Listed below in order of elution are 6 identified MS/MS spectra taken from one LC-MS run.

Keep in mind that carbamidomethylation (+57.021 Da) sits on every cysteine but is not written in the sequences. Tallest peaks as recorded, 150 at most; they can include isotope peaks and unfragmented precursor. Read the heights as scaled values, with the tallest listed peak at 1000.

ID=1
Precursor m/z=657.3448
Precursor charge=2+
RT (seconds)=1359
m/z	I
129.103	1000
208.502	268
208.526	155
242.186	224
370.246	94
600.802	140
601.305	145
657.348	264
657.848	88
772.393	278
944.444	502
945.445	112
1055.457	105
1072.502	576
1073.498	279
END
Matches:
1. LKQGDTVENGPR | 0.90
Matched intensity: 64% | Order taken from the database: G4-D5, T6-R12
Peak annotations: b2 at 242.186; b3 at 370.246; y11^2 at 600.802; y11^2 iso1 at 601.305; prec^2 at 657.348; prec^2 iso1 at 657.848; y7 at 772.393; y9 at 944.444; y9 iso1 at 945.445; y10 at 1072.502; y10 iso1 at 1073.498

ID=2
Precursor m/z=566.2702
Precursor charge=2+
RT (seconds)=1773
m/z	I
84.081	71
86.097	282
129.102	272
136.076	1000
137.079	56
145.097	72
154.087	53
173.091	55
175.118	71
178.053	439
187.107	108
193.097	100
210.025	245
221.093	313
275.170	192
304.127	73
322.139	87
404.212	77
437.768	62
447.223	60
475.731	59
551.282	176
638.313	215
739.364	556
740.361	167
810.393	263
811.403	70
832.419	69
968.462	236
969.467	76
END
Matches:
1. YGTATSFEGAK | 0.99
Matched intensity: 76% | Order taken from the database: G9-K11
Peak annotations: imm(K-NH3) at 84.081; y1-H2O at 129.102; imm(Y) at 136.076; imm(Y) iso1 at 137.079; internal TA-CO at 145.097; internal TA at 173.091; a2 at 193.097; b2 at 221.093; y3 at 275.170; b3-H2O at 304.127; b3 at 322.139; y4 at 404.212; y9-H2O^2 at 447.223; y10-H2O^2 at 475.731; y5 at 551.282; y6 at 638.313; y7 at 739.364; y7 iso1 at 740.361; y8 at 810.393; y8 iso1 at 811.403; y10 at 968.462; y10 iso1 at 969.467

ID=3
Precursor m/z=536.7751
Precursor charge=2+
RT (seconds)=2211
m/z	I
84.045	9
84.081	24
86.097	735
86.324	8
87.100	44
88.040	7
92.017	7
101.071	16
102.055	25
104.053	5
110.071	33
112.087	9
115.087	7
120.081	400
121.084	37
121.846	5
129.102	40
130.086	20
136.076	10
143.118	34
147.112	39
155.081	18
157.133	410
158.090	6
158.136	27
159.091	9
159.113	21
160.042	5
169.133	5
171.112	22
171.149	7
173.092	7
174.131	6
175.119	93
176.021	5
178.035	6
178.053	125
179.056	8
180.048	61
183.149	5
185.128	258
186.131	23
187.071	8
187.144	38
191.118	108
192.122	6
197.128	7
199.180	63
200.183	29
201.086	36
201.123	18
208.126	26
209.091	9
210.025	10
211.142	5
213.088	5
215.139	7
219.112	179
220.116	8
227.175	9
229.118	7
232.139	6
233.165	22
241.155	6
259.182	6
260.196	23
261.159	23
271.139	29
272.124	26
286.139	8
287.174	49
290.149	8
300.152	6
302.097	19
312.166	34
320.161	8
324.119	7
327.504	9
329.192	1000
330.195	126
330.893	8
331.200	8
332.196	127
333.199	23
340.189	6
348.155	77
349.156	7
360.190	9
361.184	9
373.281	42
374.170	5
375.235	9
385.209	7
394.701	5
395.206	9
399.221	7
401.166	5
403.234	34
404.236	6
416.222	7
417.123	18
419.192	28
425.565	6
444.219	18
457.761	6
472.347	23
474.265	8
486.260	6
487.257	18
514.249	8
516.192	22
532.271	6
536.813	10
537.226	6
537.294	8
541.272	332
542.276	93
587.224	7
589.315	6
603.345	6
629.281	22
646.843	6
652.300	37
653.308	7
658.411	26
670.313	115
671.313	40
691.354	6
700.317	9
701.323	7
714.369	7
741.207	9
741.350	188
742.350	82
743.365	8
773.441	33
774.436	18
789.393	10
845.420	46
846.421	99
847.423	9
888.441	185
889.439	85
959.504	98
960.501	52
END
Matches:
1. ALFAEPDPGR | 0.99
Matched intensity: 71% | Order taken from the database: A1-L2
Peak annotations: imm(E-H2O) at 84.045; imm(L/I) at 86.097; imm(L/I) iso1 at 87.100; imm(D) at 88.040; imm(E) at 102.055; imm(R-NH3) at 112.087; imm(F) at 120.081; imm(F) iso1 at 121.084; internal PG at 155.081; a2 at 157.133; y1-NH3 at 158.090; a2 iso1 at 158.136; internal AE-CO at 173.092; y1 at 175.119; b2 at 185.128; b2 iso1 at 186.131; internal FA-CO at 191.118; internal FA-CO iso1 at 192.122; internal AE at 201.086; internal PD at 213.088; internal FA at 219.112; internal FA iso1 at 220.116; y2 at 232.139; internal LF-CO at 233.165; internal LF at 261.159; y5^2 at 271.139; y3-NH3 at 312.166; y3 at 329.192; y3 iso1 at 330.195; y3 iso2 at 331.200; b3 at 332.196; b3 iso1 at 333.199; internal FAE at 348.155; internal FAE iso1 at 349.156; a4 at 375.235; b4 at 403.234; b4 iso1 at 404.236; y4 at 444.219; b5 at 532.271; y5 at 541.272; y5 iso1 at 542.276; y6-H2O at 652.300; y6-H2O iso1 at 653.308; y6 at 670.313; y6 iso1 at 671.313; y7 at 741.350; y7 iso1 at 742.350

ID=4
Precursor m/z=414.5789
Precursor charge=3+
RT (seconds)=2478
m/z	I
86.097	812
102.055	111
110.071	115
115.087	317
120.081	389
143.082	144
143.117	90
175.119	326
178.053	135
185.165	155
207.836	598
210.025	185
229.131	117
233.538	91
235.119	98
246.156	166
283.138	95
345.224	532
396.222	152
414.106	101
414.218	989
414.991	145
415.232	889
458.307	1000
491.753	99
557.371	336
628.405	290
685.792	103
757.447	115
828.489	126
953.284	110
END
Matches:
1. AAGTIAEAVIVAR | 0.99
Matched intensity: 52% | Order taken from the database: G3-I5
Peak annotations: imm(L/I) at 86.097; imm(E) at 102.055; a2 at 115.087; b2 at 143.082; y1 at 175.119; y2-NH3 at 229.131; y2 at 246.156; b4-H2O at 283.138; y3 at 345.224; b5-H2O at 396.222; y4 at 458.307; y5 at 557.371; y6 at 628.405; y7 at 757.447; y8 at 828.489

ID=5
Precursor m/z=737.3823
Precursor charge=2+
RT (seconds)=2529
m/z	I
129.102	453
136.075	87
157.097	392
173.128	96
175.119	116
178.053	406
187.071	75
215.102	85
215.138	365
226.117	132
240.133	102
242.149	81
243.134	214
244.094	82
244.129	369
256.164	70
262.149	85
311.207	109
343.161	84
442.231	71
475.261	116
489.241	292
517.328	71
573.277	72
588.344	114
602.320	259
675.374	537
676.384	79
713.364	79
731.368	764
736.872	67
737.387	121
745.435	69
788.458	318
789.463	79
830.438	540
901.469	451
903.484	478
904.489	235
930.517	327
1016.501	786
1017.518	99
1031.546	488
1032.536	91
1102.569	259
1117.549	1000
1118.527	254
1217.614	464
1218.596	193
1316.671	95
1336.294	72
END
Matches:
1. VGSLTDAVEIANER | 0.99
Matched intensity: 52% | Order taken from the database: V1-G2, A11-E13
Peak annotations: a2 at 129.102; b2 at 157.097; y1 at 175.119; internal DA at 187.071; internal LT at 215.138; b3-H2O at 226.117; internal EI at 243.134; internal NE at 244.094; b3 at 244.129; y8-H2O^2 at 442.231; y4 at 489.241; y5 at 602.320; y6-H2O at 713.364; y6 at 731.368; y7 at 830.438; y8 at 901.469; y9 at 1016.501; y10 at 1117.549
Probably mixed in: GVVDAQDLSLNVSR [z=2] - b3 at 256.164; y2 at 262.149; y4 at 475.261; y5 at 588.344; y6 at 675.374; y7 at 788.458; y8 at 903.484; y9 at 1031.546; y11 at 1217.614; y12 at 1316.671

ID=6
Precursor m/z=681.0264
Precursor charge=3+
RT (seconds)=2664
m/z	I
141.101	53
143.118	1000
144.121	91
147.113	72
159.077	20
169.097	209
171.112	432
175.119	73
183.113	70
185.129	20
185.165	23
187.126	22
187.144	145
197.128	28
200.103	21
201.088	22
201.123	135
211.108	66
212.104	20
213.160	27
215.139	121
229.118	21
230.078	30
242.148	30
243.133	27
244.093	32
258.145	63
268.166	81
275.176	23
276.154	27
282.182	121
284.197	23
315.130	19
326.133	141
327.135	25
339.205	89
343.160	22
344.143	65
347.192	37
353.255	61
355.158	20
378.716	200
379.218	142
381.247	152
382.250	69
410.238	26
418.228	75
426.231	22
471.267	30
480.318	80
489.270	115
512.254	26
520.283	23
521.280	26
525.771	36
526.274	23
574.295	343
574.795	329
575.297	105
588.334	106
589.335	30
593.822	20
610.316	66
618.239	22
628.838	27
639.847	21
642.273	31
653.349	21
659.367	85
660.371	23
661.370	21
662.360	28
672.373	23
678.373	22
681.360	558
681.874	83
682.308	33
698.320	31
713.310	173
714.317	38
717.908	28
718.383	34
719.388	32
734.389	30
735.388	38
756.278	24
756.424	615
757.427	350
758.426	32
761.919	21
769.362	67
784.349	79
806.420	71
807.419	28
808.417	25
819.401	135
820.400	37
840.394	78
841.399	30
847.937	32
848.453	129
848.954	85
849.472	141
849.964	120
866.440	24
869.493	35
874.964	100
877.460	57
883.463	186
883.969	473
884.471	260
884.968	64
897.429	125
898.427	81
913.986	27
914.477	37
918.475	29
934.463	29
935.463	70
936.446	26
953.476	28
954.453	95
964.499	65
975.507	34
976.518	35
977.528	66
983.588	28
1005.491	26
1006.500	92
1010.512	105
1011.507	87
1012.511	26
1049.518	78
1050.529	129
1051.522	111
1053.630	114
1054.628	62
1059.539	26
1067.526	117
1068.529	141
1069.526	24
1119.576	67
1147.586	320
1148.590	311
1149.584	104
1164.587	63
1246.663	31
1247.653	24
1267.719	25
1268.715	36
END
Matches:
1. EVDAPAIVVPPLAAGEAHER | 0.99
Matched intensity: 29% | Order taken from the database: E1-V2, A4-V8, G15-E16, A17-E19
Peak annotations: y1 at 175.119; internal AAG at 200.103; a2 at 201.123; b2-H2O at 211.108; y3-H2O^2 at 212.104; b2 at 229.118; internal PAI at 282.182; internal AIV at 284.197; b3-H2O at 326.133; b3-H2O iso1 at 327.135; b3 at 344.143; internal DAPA at 355.158; internal PAIV at 381.247; internal PAIV iso1 at 382.250; internal PLAAG at 410.238; internal PAIVV at 480.318; y4 at 512.254; y10^2 at 525.771; y10^2 iso1 at 526.274; y11^2 at 574.295; y11^2 iso1 at 574.795; y11^2 iso2 at 575.297; y6 at 698.320; y15-H2O^2 at 756.424; y7 at 769.362; y8 at 840.394; y8 iso1 at 841.399; y17^2 at 849.472; y9-H2O at 935.463; y9-NH3 at 936.446; y9 at 953.476; y10 at 1050.529; y11 at 1147.586; y11 iso1 at 1148.590; y11 iso2 at 1149.584; y12 at 1246.663

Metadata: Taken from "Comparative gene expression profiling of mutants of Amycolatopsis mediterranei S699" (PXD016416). The sample under study is from Amycolatopsis mediterranei S699. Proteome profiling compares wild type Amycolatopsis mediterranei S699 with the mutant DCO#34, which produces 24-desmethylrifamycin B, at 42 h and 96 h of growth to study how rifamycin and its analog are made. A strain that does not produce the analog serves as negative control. Sample conditions: material: cells. Enzyme: trypsin. Mass spectrometer used: Q Exactive.